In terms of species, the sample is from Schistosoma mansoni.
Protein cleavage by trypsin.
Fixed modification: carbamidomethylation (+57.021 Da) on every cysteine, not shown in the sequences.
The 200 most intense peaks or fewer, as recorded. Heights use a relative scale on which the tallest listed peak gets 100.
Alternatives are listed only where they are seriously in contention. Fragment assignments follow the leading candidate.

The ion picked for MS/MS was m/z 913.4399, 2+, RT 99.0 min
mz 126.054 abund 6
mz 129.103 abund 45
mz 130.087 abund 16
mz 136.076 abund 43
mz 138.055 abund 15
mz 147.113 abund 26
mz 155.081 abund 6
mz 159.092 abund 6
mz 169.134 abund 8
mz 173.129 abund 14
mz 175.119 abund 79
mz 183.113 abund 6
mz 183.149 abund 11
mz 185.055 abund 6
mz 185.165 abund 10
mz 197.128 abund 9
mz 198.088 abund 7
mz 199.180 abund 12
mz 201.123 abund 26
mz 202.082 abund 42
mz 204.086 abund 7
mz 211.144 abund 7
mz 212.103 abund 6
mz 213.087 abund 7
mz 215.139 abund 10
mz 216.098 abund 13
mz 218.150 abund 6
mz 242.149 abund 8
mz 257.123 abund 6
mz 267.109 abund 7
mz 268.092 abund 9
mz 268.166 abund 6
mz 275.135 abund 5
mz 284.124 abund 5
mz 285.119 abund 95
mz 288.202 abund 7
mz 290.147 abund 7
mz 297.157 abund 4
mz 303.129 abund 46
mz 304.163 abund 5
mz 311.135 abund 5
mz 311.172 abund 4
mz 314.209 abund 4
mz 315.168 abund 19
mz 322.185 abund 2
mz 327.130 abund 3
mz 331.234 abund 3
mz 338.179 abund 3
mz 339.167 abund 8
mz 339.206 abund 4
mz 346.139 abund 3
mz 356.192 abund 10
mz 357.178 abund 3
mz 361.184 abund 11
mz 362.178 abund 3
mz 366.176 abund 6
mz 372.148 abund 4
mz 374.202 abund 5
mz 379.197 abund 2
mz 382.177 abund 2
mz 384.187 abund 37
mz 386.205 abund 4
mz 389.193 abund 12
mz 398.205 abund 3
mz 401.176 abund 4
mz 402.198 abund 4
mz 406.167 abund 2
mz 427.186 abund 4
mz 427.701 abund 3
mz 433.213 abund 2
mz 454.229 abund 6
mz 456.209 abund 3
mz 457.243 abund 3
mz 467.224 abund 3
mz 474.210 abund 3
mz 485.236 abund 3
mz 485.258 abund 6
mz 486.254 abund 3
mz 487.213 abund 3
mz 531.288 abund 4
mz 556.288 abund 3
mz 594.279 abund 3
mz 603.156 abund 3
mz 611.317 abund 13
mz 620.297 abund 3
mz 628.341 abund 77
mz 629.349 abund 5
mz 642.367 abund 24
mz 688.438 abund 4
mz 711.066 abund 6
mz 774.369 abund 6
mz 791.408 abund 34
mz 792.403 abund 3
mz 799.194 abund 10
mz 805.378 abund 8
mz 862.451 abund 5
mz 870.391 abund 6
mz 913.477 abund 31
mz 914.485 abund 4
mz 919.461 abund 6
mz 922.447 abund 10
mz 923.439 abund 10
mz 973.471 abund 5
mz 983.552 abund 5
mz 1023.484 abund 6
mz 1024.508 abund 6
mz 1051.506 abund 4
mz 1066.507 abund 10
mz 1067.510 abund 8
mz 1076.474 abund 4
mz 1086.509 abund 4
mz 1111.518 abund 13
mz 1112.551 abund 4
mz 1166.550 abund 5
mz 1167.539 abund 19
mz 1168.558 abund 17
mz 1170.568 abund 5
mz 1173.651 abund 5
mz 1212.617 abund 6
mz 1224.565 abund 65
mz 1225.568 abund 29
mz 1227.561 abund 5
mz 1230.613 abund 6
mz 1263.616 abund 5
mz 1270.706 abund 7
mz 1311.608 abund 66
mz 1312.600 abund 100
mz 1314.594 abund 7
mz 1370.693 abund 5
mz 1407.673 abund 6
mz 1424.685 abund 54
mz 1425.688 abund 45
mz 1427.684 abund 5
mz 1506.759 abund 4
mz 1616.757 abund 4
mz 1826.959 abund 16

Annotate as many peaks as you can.
136.076 = imm Y; 155.081 = internal-PG; 173.129 = internal-TV-28; 175.119 = y1; 183.113 = internal-TV-18; 185.055 = b2-17; 198.088 = internal-NT-18; 201.123 = internal-TV; 202.082 = b2; 216.098 = internal-NT; 242.149 = internal-GIA; 268.166 = internal-PGI; 275.135 = a3; 285.119 = b3-18; 290.147 = y2; 297.157 = internal-NTV-18; 303.129 = b3; 314.209 = internal-TVL; 315.168 = internal-NTV; 357.178 = internal-GIAD; 361.184 = y3; 374.202 = a4; 384.187 = b4-18; 402.198 = b4; 454.229 = internal-PGIAD; 457.243 = y4-17; 531.288 = y5; 611.317 = y6-17; 628.341 = y6; 629.349 = y6 13C; 774.369 = y7-17; 791.408 = y7; 922.447 = y8; 1023.484 = y9; 1167.539 = y11; 1224.565 = y12; 1225.568 = y12 13C; 1311.608 = y13; 1312.600 = y13 13C; 1407.673 = y14-17; 1424.685 = y14; 1425.688 = y14 13C

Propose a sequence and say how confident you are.
SNTVLSGGSTMYPGIADR - near certain

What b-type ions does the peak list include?
b2, b3 and b4.